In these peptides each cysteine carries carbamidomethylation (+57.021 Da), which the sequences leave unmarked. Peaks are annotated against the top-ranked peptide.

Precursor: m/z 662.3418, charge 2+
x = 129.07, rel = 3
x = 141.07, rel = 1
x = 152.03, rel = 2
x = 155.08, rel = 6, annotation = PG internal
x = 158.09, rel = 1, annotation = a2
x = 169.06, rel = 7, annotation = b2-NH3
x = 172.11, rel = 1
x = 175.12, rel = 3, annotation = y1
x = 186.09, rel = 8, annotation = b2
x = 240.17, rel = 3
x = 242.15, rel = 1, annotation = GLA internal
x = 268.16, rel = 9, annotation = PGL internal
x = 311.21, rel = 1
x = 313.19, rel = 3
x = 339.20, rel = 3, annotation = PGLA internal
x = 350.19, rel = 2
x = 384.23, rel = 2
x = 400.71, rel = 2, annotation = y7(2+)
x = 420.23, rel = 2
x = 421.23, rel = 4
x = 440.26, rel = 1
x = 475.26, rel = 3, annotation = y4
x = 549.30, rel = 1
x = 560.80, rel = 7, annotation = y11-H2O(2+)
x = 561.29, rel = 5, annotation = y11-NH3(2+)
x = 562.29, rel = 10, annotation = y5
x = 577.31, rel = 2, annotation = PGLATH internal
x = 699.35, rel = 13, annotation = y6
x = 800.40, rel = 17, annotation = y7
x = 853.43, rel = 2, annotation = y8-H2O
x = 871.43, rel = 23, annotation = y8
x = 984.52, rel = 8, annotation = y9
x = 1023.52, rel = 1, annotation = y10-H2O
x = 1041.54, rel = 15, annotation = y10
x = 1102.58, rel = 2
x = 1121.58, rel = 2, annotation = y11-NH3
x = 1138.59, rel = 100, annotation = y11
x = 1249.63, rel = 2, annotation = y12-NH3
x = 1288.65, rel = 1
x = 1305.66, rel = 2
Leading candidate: GQPGLATHSSVNR
Confidence: 99%
Could also be: none close
Modifications: none
Elemental formula: C54H90N20O19
Calculated monoisotopic mass: 1322.6691 Da
Matched intensity: 89%
Bond coverage: 9 of 12
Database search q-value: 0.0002
Observed mass: 1322.669 Da

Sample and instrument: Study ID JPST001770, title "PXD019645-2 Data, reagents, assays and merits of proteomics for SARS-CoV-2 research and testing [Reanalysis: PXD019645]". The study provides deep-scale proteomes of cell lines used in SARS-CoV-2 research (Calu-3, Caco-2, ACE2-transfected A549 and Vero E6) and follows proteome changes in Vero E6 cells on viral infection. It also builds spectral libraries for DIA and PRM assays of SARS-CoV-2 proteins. The enzyme used for digestion was trypsin. Mass spectrometer used: Orbitrap Fusion Lumos.